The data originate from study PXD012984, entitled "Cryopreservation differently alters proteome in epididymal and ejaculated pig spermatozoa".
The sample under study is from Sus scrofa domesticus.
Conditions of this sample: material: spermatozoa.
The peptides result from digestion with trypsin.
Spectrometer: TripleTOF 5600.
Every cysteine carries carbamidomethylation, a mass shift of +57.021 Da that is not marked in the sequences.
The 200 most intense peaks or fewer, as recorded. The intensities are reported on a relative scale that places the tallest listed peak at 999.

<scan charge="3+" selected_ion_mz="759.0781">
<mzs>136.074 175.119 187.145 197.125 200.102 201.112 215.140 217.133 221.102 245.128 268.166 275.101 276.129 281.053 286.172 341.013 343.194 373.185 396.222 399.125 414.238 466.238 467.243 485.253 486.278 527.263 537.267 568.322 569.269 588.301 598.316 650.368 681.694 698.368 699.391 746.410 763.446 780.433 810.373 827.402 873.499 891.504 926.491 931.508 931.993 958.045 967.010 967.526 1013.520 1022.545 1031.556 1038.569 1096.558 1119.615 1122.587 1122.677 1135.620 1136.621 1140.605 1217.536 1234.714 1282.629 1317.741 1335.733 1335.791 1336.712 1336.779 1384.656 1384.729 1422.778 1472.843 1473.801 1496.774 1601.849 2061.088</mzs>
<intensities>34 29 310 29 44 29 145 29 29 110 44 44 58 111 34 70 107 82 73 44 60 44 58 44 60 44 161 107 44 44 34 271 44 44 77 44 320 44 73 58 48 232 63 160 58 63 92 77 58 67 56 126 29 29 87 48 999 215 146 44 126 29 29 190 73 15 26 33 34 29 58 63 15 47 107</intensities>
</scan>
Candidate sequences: {"TLQALEFHTVPFQLLAQYR": "99%"}
Modified residues: none; Elemental formula: C107H163N27O28; Theoretical neutral mass: 2274.2161 Da; Error: -1.6 ppm; Intensity explained: 68%; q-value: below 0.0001; Order taken from the database: T1-L2, L5-H8, L15-A16, Q17-Y18
Peaks accounted for: 136.07 imm. Y; 175.12 y1; 187.15 a2; 197.13 b2-H2O; 200.10 int. QA; 215.14 b2; 217.13 int. PF-CO; 245.13 int. PF; 343.19 b3; 373.19 int. PFQ; 396.22 b4-H2O; 414.24 b4; 466.24 y3; 485.25 int. FHTV; 527.26 int. LEFH; 568.32 y9++; 650.37 y5; 746.41 y6-NH3; 763.45 y6; 891.50 y7; 931.51 y15++; 967.01 y16++; 1022.55 y17-NH3++; 1038.57 y8; 1122.59 b10-H2O; 1135.62 y9; 1136.62 y9 M+1; 1140.61 b10; 1234.71 y10; 1317.74 y11-H2O; 1335.73 y11; 1384.73 b12; 1601.85 y13-H2O; 2061.09 y17